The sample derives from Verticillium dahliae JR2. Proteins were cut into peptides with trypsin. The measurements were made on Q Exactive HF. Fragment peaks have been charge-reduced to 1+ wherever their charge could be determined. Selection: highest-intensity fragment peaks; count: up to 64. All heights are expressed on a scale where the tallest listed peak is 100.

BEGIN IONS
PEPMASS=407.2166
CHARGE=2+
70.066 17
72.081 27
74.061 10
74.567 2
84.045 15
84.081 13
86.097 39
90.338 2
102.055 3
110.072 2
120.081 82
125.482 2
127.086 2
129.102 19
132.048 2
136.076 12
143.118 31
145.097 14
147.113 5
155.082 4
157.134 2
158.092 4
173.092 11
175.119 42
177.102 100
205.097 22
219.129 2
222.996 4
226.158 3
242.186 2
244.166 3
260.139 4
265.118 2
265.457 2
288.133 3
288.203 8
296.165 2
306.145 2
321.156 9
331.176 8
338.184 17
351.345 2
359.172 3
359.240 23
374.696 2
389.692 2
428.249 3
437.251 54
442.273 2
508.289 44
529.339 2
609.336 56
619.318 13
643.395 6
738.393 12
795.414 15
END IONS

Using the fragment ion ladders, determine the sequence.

The neutral mass is 812.419 Da for the 2+ precursor at m/z 407.2166.

y series read C-terminus first; origin at water plus a proton (19.018):
y1 175.119: +156.101 = R
y2 338.184: +163.065 = Y
y3 437.251: +99.067 = V
y4 508.289: +71.038 = A
y5 609.336: +101.047 = T
The last y ion falls 204.09 short of MH+, which corresponds to a gap, perhaps F + G

b ions, from the N-terminus, starting at a proton (1.007):
b2 205.097: +204.090 = a gap, perhaps F + G
b3 306.145: +101.048 = T

Combined: <gap 204.090>TAVYR. These steps give only the mass of each gap.

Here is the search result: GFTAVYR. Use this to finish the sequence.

204.090: GF, 204.090 by calculation
Whole peptide: calculated 812.418 Da, measured 812.419.

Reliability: very strong
Assignments: 72.081 imm(V), 74.061 imm(T), 120.081 imm(F), 136.076 imm(Y), 145.097 int. TA-CO, 155.082 int. TA-H2O, 158.092 y1-NH3, 173.092 int. TA, 175.119 y1, 177.102 a2, 205.097 b2, 288.133 b3-H2O, 296.165 y5-H2O++, 306.145 b3, 321.156 y2-NH3, 338.184 y2, 359.172 b4-H2O, 437.251 y3, 508.289 y4, 609.336 y5, 738.393 y6-H2O